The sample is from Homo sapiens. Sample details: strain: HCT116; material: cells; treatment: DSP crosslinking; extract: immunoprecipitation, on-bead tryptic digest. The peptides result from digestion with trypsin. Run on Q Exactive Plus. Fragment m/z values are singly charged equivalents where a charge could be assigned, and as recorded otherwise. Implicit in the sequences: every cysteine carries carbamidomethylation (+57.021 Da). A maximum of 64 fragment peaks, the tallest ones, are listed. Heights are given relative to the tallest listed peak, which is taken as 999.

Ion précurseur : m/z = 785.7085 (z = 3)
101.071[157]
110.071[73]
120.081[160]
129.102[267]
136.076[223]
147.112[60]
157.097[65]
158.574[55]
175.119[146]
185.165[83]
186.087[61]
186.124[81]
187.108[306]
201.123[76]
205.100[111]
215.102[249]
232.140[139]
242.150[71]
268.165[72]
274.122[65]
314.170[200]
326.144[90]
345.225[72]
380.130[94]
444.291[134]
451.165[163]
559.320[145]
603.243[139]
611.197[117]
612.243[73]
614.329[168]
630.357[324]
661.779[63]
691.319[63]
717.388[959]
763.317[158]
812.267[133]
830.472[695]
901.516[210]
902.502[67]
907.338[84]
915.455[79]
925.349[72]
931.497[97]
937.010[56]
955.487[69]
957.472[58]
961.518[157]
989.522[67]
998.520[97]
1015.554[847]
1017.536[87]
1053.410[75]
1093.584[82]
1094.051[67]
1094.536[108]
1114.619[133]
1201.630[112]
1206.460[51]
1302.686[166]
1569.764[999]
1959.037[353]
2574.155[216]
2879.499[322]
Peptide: TMM(ox)ACGGSIQTSVNALSADVLGR
Probability correct: 0.60
Not ruled out: TM(ox)MACGGSIQTSVNALSADVLGR [0.35]
Protein: T-complex protein 1 subunit eta (CCT7, Q99832)
Protein positions: 322-344
Taxon: Homo sapiens
Neutral mass: 2354.104 Da
Identified fragments for the first candidate: Q immonium at 101.071; y(1) at 175.119; internal NA at 186.087; internal SV at 187.108; internal SI at 201.123; a(2) at 205.100; internal DV at 215.102; y(2) at 232.140; internal IQ at 242.150; y(3) at 345.225; b(3) at 380.130; y(4) at 444.291; b(4) at 451.165; y(5) at 559.320; b(5) at 611.197; y(6) at 630.357; y(7) at 717.388; b(8) at 812.267; y(8) at 830.472; y(9) at 901.516; b(9)-H2O at 907.338; b(9) at 925.349; y(10)-NH3 at 998.520; y(10) at 1015.554; b(10) at 1053.410; y(11) at 1114.619; y(12) at 1201.630; y(13) at 1302.686